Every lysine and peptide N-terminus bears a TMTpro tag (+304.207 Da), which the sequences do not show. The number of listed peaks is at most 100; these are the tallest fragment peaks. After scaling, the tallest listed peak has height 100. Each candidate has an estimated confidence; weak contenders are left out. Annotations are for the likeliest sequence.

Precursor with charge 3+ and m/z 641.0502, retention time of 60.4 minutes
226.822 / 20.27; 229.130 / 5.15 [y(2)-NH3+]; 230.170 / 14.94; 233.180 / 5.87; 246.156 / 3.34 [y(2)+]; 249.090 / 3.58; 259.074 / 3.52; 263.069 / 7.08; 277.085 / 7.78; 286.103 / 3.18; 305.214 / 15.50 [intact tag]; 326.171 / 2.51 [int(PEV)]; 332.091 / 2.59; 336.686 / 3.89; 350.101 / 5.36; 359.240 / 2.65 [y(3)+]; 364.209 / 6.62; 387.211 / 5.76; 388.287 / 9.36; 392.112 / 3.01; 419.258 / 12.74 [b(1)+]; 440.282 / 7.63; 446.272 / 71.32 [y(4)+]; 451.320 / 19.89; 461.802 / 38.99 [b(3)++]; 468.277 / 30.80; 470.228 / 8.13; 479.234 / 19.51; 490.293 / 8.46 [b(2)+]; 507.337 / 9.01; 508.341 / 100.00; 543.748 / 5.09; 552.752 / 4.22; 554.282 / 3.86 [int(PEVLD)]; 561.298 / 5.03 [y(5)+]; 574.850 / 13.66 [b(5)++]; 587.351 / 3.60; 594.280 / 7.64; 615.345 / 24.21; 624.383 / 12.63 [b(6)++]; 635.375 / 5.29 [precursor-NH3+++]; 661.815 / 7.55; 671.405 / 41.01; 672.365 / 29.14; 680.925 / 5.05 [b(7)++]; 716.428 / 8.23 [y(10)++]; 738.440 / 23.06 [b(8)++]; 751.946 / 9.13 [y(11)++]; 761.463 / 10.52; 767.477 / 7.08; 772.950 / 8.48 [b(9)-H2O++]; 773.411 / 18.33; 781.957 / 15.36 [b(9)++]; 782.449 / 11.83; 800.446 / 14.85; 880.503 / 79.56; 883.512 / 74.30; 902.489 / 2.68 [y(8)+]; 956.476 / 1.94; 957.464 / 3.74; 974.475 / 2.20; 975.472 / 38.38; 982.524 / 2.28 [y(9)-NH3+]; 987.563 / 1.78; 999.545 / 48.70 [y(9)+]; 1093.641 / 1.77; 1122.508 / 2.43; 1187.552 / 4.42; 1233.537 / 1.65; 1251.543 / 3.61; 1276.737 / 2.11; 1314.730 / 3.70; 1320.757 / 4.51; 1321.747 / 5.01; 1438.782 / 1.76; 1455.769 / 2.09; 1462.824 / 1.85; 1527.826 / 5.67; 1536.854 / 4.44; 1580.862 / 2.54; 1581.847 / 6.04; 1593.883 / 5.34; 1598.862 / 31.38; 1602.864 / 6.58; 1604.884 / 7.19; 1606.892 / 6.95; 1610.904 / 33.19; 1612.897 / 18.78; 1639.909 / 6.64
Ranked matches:
1) NAKPEVLDSIAR - 99%
PTMs: only the fixed ones
Chemical formula: C72[13C]14H147N19[15N]4O25
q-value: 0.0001
Organism: Bdellovibrio bacteriovorus
Observed mass: 1920.129 Da
Stretches of unproven order: A11-R12
Likely also present: YFGTSDM[+15.9949]EYGK [z=3] - 451.320 y(1)+ | 508.341 y(2)+ | 615.345 b(2)+ | 671.405 y(3)+ | 672.365 b(3)+ | 773.411 b(4)+ | 800.446 y(4)+ | 975.472 b(6)+ | 1122.508 b(7)+ | 1251.543 b(8)+

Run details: Organism of origin: Bdellovibrio bacteriovorus HD100. Conditions of this sample: strain: HD100 and K-12 MG1655; material: cell pellet; genotype: wild type; medium: Ca/HEPES buffer. Digestion protease: trypsin. Instrument of acquisition: Orbitrap Fusion Lumos.